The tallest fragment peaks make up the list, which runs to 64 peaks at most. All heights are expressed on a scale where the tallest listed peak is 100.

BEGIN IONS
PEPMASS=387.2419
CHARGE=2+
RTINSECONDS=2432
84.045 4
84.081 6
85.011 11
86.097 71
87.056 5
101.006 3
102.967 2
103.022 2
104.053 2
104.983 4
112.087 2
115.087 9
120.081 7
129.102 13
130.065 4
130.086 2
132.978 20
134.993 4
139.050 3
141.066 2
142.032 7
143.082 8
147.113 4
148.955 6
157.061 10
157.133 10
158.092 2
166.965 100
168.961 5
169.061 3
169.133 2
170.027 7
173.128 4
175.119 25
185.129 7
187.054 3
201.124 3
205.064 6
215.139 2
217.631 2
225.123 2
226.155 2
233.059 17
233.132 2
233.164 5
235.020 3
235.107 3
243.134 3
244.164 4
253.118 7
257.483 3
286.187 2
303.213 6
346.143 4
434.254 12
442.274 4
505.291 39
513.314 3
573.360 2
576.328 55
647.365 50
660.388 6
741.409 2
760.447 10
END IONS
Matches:
1) LSIELAK [85%]
PTMs: none
Theoretical neutral mass: 772.4695 Da
Share of listed intensity explained: 19%
Backbone bonds with an ion: 3 of 6
Protein: tRNA dimethylallyltransferase (miaA, A0A0B6AJB5)
Protein positions: 22-28
Annotated peaks: y1 +K = 147.11 | y5 = 573.36 | y6 +S = 660.39 | b2 +LS = 201.12 | y1-H2O = 129.10 | y1-NH3 = 130.09 | y4-H2O = 442.27 | a2 = 173.13 | imm. E-H2O = 84.05 | imm. K-NH3 = 84.08 | imm. L/I = 86.10

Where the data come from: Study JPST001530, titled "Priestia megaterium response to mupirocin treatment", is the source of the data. Material from Priestia megaterium NBRC 15308 = ATCC 14581 was analysed. Experimental condition: strain: NBRC 15308 (ATCC 14581). Proteins were cut into peptides with trypsin. The data come from Q Exactive.